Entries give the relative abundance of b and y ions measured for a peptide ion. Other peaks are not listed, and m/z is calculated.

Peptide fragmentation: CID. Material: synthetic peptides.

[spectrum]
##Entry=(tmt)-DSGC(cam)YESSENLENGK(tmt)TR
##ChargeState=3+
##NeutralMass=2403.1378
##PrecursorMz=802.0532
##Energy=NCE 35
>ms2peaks
276.167   3 [y(2)]; 317.216   2 [y(3)++]; 345.197   40 [b(1)]; 345.727   6 [y(4)++]; 402.748   32 [y(5)++]; 432.229   7 [b(2)]
467.269   3 [y(6)++]; 489.251   10 [b(3)]; 523.811   15 [y(7)++]; 580.833   57 [y(8)++]; 633.424   14 [y(3)]; 645.354   21 [y(9)++]
649.281   42 [b(4)]; 688.870   35 [y(10)++]; 690.446   24 [y(4)]; 732.386   100 [y(11)++]; 804.489   3 [y(5)]; 812.345   24 [b(5)]
878.439   20 [y(13)++]; 933.531   29 [y(6)]; 941.387   51 [b(6)]; 958.455   15 [y(14)++]; 986.965   28 [y(15)++]; 1028.419   22 [b(7)]
1030.481   74 [y(16)++]; 1046.616   17 [y(7)]; 1064.996   7 [b(15)++]; 1115.451   66 [b(8)]; 1160.658   10 [y(8)]; 1244.494   20 [b(9)]
1289.701   4 [y(9)]; 1358.537   9 [b(10)]; 1376.733   4 [y(10)]; 1463.765   16 [y(11)]; 1471.621   4 [b(11)]; 1600.663   13 [b(12)]
1771.728   2 [b(14)]

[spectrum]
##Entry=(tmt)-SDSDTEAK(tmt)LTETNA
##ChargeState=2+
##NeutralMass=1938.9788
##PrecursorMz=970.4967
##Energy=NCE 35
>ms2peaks
317.202   4 [b(1)]; 432.229   31 [b(2)]; 503.293   2 [y(7)++]; 519.261   2 [b(3)]; 538.811   1 [y(8)++]; 603.332   2 [y(9)++]
634.288   61 [b(4)]; 646.840   38 [b(8)++]; 648.320   6 [y(6)]; 703.382   30 [b(9)++]; 735.336   6 [b(5)]; 753.906   28 [b(10)++]
754.886   4 [y(12)++]; 812.399   4 [y(13)++]; 818.428   100 [b(11)++]; 864.378   22 [b(6)]; 868.951   17 [b(12)++]; 925.973   90 [b(13)++]
935.416   29 [b(7)]; 1005.578   9 [y(7)]; 1076.615   18 [y(8)]; 1205.657   8 [y(9)]; 1292.673   7 [b(8)]; 1306.705   42 [y(10)]
1405.757   4 [b(9)]; 1421.732   3 [y(11)]; 1508.764   22 [y(12)]; 1623.791   4 [y(13)]; 1635.848   2 [b(11)]

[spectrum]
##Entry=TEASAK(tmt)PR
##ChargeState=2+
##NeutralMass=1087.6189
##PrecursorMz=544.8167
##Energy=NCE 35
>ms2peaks
175.119   12 [y(1)]; 231.098   6 [b(2)]; 272.172   6 [y(2)]; 302.135   2 [b(3)]; 350.737   3 [y(4)++]; 394.253   5 [y(5)++]
429.772   100 [y(6)++]; 457.761   3 [b(7)++]; 460.204   2 [b(5)]; 494.293   10 [y(7)++]; 629.430   4 [y(3)]; 700.467   4 [y(4)]
787.499   6 [y(5)]; 817.462   10 [b(6)]; 858.536   10 [y(6)]; 914.514   7 [b(7)]